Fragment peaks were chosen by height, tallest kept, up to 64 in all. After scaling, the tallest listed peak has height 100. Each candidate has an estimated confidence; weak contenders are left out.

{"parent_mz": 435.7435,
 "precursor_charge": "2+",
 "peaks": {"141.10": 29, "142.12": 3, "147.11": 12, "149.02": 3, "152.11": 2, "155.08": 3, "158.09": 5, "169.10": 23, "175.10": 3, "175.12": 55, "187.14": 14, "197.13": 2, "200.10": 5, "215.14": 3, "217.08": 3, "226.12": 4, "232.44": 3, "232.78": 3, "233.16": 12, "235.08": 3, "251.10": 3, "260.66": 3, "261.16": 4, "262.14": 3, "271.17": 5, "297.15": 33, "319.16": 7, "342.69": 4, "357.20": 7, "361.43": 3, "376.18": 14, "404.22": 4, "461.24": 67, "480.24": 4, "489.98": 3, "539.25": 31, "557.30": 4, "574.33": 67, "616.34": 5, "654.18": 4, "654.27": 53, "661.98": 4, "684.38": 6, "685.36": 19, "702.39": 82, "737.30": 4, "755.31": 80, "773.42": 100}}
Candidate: PAQLGTQR (prob. 99%)
Modifications: none
Formula: C36H63N13O12
Monoisotopic mass: 869.4719 Da
Intensity explained: 62%
Cleavages seen: 6 of 7
Protein match: 182 kDa tankyrase-1-binding protein (TNKS1BP1, Q9C0C2)
Location: 828-835
Organism: Homo sapiens
Order taken from the database: T6-Q7
Identified fragments:
ion	m/z
y7	773.42
y6	702.39
y5	574.33
y4	461.24
y1	175.12
b3	297.15
a2	141.10
b2	169.10
y6-NH3	685.36
y6-H2O	684.38
y1-NH3	158.09
int. AQ	200.10
y3	404.22
y6-H2O^2	342.69
y5-NH3	557.30

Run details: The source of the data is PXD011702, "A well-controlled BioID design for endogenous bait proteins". The specimen is from Homo sapiens. The protein sample was treated with trypsin for digestion. Tandem mass spectra were obtained on Q Exactive. The peak lists were processed by MaxQuant, which moves fragments of known charge to their 1+ m/z.